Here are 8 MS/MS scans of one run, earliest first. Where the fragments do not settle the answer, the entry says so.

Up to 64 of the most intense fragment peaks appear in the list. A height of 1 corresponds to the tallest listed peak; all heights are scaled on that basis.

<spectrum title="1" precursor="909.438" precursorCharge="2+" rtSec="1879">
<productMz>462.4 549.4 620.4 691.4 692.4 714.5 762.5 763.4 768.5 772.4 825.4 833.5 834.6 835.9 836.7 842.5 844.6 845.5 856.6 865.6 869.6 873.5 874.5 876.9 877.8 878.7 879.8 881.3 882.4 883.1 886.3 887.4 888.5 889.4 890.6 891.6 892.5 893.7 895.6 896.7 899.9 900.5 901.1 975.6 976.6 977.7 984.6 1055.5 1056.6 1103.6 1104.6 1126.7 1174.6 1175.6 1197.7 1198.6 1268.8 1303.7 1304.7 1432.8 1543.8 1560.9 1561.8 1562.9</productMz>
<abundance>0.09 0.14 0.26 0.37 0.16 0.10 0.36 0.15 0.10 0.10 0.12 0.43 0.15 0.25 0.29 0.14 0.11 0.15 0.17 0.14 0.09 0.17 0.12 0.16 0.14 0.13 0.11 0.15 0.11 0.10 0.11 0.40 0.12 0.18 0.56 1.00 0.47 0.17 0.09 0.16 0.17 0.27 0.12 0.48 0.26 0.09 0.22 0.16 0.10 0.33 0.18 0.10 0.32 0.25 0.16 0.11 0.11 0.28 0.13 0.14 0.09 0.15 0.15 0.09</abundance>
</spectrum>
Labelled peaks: 462.4 = y4 | 549.4 = y5 +S | 620.4 = y6 +A | 691.4 = y7 +A | 762.5 = y8 +A | 833.5 = y9 +A | 975.6 = y11 +AA | 1103.6 = y12 +Q | 1174.6 = y13 +A | 1303.7 = y14 +E | 1432.8 = y15 +E | 1560.9 = y16 +Q | 714.5 = b6 | 842.5 = b7 +Q | 984.6 = b9 +AA | 1055.5 = b10 +A | 1126.7 = b11 +A | 1197.7 = b12 +A | 1268.8 = b13 +A | 1543.8 = y16-NH3 | 825.4 = b7-NH3 | 895.6 = b8-H2O | 692.4 = y7 isotope | 763.4 = y8 isotope | 834.6 = y9 isotope | 976.6 = y11 isotope | 1056.6 = b10 isotope | 1104.6 = y12 isotope | 1175.6 = y13 isotope | 1198.6 = b12 isotope | 1304.7 = y14 isotope | 1561.8 = y16 isotope
Peptide: KQQEEAQAAAAAASAESR with an M+1 precursor - probable

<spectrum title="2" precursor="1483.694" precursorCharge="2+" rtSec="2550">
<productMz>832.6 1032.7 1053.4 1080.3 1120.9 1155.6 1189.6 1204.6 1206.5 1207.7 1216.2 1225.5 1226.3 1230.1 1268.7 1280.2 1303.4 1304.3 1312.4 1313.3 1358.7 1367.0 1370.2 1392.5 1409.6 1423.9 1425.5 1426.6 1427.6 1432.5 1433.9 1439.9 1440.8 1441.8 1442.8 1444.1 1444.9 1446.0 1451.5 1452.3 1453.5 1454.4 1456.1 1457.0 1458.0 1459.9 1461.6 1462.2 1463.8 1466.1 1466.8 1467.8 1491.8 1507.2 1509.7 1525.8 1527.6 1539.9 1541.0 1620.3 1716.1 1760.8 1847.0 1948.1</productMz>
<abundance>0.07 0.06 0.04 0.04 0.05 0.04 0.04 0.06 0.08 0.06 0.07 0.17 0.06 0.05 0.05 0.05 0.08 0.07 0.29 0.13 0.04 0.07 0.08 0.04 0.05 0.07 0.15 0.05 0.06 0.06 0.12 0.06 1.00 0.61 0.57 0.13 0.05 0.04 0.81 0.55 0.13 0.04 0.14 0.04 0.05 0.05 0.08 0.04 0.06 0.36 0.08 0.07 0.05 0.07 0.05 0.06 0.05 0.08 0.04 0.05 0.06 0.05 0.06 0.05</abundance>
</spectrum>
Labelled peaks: 832.6 = y8 | 1032.7 = y10 +SI | 1206.5 = y12 +SS | 1440.8 = y14 +PH | 1539.9 = y15 +V | 1948.1 = y19 | 1225.5 = y24++ | 1268.7 = y25++ +S | 1312.4 = y26++ +S | 1525.8 = b15 | 1847.0 = b18 +PHS | 1189.6 = y12-NH3 | 1409.6 = b14-NH3 | 1441.8 = y14 isotope | 1541.0 = y15 isotope
Peptide: NLDSSPETSSSM(ox)SSVPHSSSIANLQTASK with an M+1 precursor - probable

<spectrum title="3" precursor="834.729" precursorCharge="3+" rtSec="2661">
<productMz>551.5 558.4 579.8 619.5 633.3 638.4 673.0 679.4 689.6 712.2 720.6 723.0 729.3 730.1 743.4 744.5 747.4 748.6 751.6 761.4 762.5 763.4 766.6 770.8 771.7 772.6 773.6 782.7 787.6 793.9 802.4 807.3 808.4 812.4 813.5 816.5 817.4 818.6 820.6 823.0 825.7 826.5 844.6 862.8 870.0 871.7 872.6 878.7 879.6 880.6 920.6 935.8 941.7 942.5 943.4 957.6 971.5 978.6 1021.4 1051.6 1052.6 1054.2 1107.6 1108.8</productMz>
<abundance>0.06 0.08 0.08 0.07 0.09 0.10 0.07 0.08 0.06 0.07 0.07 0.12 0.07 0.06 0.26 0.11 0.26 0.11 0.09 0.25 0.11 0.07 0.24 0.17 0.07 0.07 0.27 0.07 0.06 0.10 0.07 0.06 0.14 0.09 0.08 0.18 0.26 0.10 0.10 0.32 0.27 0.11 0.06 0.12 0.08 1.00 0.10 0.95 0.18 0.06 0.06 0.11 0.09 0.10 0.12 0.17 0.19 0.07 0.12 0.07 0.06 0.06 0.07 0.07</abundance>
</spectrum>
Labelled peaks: 844.6 = y8 | 723.0 = y14++ | 766.6 = y15++ +S | 823.0 = y16++ +L | 871.7 = y17++ +P | 935.8 = y18++ +Q | 1108.8 = y21++ +C(pam)TA | 633.3 = b6 | 761.4 = b7 +Q | 971.5 = b9 +PL | 743.4 = y7 or b7-H2O | 1021.4 = y20++ or b20++ | 762.5 = b7 isotope
Peptide: SAQC(pam)TAQPLSTGQGPC(cam)TPALEASR - outside chance

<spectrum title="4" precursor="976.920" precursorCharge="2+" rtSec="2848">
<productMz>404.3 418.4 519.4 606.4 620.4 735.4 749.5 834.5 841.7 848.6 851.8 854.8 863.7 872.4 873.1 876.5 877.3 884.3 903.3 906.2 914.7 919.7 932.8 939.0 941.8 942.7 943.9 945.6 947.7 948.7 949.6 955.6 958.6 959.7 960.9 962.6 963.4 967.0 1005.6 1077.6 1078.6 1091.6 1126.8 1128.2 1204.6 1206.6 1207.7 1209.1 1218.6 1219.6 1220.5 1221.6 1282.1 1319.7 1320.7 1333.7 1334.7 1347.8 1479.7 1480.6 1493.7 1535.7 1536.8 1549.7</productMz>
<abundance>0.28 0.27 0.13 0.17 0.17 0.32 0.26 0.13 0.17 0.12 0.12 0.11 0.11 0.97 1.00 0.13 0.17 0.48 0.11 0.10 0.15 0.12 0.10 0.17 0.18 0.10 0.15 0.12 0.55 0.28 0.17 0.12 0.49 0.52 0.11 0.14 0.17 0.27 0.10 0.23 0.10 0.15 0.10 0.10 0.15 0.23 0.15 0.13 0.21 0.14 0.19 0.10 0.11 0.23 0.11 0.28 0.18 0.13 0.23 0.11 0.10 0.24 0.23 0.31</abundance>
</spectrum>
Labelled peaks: 404.3 = y3 +PC(cam)K | 519.4 = y4 +D | 606.4 = y5 +S | 735.4 = y6 +E | 834.5 = y7 +V | 1077.6 = y9 +EN | 1220.5 = y10 +E(me) | 1333.7 = y11 +L | 1493.7 = y12 +C(cam) | 884.3 = y14++ +C(cam)L | 620.4 = b5 | 876.5 = b7 +LE(me) | 1005.6 = b8 +E | 1218.6 = b10 +NV | 1347.8 = b11 +E | 1549.7 = b13 +SD | 1091.6 = a9 | 1319.7 = a11 | 1078.6 = y9 isotope | 1219.6 = b10 isotope | 1221.6 = y10 isotope | 1334.7 = y11 isotope
Peptide: VSC(cam)LC(cam)LE(me)ENVESDPC(cam)K - favoured; or VSC(cam)LC(cam)LEE(me)NVESDPC(cam)K - outside chance
The doubt is over which residue is modified.

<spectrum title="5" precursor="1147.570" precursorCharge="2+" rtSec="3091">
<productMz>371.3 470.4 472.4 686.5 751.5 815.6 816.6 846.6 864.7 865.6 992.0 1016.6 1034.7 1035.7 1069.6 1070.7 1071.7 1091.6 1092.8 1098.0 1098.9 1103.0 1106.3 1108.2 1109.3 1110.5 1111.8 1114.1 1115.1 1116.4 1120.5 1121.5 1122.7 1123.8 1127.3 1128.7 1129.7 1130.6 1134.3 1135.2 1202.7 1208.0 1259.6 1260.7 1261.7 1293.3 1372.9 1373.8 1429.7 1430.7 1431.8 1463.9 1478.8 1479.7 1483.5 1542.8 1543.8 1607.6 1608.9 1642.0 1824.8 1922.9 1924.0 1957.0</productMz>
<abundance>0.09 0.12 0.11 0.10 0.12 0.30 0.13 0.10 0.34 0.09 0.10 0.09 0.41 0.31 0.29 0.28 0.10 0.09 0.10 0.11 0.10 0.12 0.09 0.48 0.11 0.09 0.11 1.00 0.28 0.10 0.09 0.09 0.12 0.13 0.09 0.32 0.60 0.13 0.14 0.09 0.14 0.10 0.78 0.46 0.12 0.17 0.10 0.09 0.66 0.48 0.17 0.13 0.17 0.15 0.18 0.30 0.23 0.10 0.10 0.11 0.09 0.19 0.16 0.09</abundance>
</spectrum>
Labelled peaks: 371.3 = y3 +PVR | 470.4 = y4 +V | 686.5 = y6 +SE | 815.6 = y7 +E | 1202.7 = y11 | 1259.6 = y12 +G | 1372.9 = y13 +I | 1429.7 = y14 +G | 1542.8 = y15 +I | 1642.0 = y16 +V | 751.5 = b7 | 864.7 = b8 +I | 1034.7 = b10 +GI | 1091.6 = b11 +G | 1478.8 = b15 | 1922.9 = b19 | 846.6 = b8-H2O | 1016.6 = b10-H2O | 816.6 = y7 isotope | 865.6 = b8 isotope | 1035.7 = b10 isotope | 1260.7 = y12 isotope | 1373.8 = y13 isotope | 1430.7 = y14 isotope | 1479.7 = b15 isotope | 1543.8 = y15 isotope | 1924.0 = b19 isotope
Peptide: HSLGQEVIGIGGSQDESEVPVR with an M+1 precursor - favoured; or HSLGQEVIGIGGSQ(deam)DESEVPVR - outside chance
A deamidated peptide is hard to tell from a heavier isotope of the unmodified one.

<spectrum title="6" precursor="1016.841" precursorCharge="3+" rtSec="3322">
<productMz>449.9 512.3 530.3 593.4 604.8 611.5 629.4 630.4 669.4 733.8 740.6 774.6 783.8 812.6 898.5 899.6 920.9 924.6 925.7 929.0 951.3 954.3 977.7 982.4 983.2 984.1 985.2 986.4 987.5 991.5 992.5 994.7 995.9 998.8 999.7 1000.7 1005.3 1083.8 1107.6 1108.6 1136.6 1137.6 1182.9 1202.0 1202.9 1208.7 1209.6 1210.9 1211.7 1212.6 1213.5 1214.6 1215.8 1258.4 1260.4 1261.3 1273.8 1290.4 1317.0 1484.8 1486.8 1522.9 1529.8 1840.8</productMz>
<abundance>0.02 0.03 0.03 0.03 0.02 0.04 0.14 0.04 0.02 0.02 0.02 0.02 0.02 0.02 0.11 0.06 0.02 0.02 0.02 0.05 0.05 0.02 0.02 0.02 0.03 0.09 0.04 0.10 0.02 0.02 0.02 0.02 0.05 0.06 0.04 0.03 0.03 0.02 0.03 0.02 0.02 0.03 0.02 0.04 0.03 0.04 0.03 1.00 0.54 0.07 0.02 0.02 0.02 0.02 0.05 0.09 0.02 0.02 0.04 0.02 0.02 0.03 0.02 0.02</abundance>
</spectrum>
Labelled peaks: 898.5 = y9 | 982.4 = y19++ | 1210.9 = y24++ | 1260.4 = y25++ +V | 1317.0 = y26++ +L | 530.3 = b5 | 629.4 = b6 +V | 1484.8 = b15 | 1840.8 = b18 +VQE | 512.3 = b5-H2O | 611.5 = b6-H2O | 630.4 = b6 isotope | 899.6 = y9 isotope
Peptide: TSEVLVPSN(deam)GTANNVVQEPVNPPADISGNK - uncertain; or TSEVLVPSNGTANN(deam)VVQEPVNPPADISGNK - outside chance; or TSEVLVPSNGTAN(deam)NVVQEPVNPPADISGNK - outside chance
The doubt is over which residue is modified.

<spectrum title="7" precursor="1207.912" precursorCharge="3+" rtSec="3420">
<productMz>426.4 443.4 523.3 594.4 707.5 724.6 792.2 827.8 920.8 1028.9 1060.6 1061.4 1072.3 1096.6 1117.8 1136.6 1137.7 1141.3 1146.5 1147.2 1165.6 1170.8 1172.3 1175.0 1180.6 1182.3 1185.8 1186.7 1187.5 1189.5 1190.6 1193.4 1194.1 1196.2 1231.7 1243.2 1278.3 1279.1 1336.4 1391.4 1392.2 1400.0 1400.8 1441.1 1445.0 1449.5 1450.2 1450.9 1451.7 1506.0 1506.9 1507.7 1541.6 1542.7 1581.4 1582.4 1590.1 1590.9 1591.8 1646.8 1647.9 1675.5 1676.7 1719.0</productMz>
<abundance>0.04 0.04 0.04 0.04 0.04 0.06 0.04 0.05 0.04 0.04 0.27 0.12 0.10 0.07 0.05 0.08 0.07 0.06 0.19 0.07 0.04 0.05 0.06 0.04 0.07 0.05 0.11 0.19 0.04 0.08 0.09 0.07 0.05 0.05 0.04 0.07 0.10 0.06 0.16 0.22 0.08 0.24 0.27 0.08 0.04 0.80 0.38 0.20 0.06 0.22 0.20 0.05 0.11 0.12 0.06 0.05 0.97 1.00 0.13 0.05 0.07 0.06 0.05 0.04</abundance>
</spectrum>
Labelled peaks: 1096.6 = y10 | 827.8 = y15++ | 920.8 = y17++ +GE | 1028.9 = y19++ +SE | 1072.3 = y20++ +S | 1186.7 = y22++ +VE | 1243.2 = y23++ +I | 1336.4 = y25++ +DA | 1400.0 = y26++ +Q | 1449.5 = y27++ +V | 1506.0 = y28++ +I | 1541.6 = y29++ +A | 1590.1 = y30++ +P | 1060.6 = y30+++ | 1117.8 = y32+++ +GN | 1146.5 = y33+++ +S | 443.4 = b5 | 724.6 = b8 +PAI | 1581.4 = y30-H2O++ | 523.3 = b6-NH3 | 594.4 = b7-NH3 | 707.5 = b8-NH3 | 1450.9 = a15 | 1391.4 = y26-H2O++ or y26-NH3++ | 1441.1 = y27-H2O++ or y27-NH3++
Peptide: LASGNPAIVQDAIVESSEGEATQQ(deam)EPEHGEDTIAK - uncertain; or LASGNPAIVQDAIVESSEGEATQ(deam)QEPEHGEDTIAK - uncertain
The doubt is over which residue is modified.

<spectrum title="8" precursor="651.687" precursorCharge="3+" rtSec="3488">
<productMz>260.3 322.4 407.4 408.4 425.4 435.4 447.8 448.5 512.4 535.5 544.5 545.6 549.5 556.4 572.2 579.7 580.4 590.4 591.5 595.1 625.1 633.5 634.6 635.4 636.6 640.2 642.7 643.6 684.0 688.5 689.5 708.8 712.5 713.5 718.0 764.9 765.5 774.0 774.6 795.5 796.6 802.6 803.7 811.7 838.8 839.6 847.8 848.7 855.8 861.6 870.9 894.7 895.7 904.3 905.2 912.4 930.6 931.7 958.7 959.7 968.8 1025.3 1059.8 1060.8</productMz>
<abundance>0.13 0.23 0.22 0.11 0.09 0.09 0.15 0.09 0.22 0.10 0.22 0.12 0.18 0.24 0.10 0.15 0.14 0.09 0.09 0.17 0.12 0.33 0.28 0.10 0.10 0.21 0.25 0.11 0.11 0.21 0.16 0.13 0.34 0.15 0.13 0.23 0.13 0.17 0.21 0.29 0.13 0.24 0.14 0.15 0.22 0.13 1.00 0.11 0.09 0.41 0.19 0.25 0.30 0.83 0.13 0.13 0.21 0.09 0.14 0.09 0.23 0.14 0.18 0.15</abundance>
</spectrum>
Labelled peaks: 260.3 = y2 +LK | 688.5 = y6 | 930.6 = y8 +Q(deam)L | 640.2 = y11++ +KGY | 774.6 = y13++ +RI | 912.4 = y15++ +M(ox)E | 512.4 = b8++ | 633.5 = b10++ +Q(deam)L | 847.8 = b14++ | 904.3 = b15++ +L | 931.7 = y8 isotope
Peptide: EM(ox)ERIKGYQ(deam)LLAMLLK - probable

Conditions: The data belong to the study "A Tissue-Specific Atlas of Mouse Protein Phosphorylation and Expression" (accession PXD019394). The sample derives from Mus musculus. Recorded for this sample: run type: fraction series; material: brain; extract: whole proteome, in-gel tryptic digest; fraction: 2. For digestion, trypsin was used. Tandem mass spectra were obtained on LTQ Orbitrap by means of CID fragmentation. MS2 resolution: low (0.5 m/z tolerance).